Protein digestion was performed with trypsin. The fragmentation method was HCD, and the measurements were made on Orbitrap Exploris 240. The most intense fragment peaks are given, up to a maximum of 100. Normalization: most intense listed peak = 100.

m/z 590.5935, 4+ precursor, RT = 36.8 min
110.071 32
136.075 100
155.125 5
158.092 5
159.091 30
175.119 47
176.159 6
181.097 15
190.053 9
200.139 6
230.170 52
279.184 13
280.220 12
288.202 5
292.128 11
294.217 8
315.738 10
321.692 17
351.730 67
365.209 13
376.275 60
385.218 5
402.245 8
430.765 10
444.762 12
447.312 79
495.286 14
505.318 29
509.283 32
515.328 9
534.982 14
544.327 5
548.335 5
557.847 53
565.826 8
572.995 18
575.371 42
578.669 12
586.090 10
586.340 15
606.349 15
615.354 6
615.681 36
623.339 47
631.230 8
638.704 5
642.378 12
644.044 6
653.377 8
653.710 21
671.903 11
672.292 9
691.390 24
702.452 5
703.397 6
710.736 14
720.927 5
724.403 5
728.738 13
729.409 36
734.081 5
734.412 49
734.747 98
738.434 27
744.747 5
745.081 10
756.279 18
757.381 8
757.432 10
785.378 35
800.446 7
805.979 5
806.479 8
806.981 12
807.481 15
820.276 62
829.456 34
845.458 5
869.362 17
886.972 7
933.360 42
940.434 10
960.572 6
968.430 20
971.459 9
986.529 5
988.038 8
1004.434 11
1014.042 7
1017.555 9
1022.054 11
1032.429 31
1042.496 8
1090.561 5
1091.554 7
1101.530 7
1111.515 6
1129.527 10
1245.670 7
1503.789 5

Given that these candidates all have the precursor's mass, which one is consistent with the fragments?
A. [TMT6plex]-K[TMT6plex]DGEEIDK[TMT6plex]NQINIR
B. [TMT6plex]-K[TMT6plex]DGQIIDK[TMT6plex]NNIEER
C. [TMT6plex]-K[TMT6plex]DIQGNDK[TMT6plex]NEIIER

Answer: A

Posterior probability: 99%
Interpreted peaks:
158.092  y1-NH3
175.119  y1
230.170  whole tag
288.202  y2
294.217  b1 2+
351.730  b2 2+
385.218  y3-NH3
402.245  y3
444.762  b4 2+
509.283  b5 2+
515.328  y4
534.982  b8 3+
557.847  y7 2+
565.826  b6 2+
572.995  b9 3+
586.090  parent-H2O 4+
586.340  parent-NH3 4+
606.349  y8-H2O 2+
615.681  b10 3+
623.339  b7 2+
653.377  b11 3+
671.903  y9 2+
691.390  b12 3+
702.452  b2
757.432  y6
829.456  y12 2+
886.972  y13 2+
1017.555  b5
1245.670  b7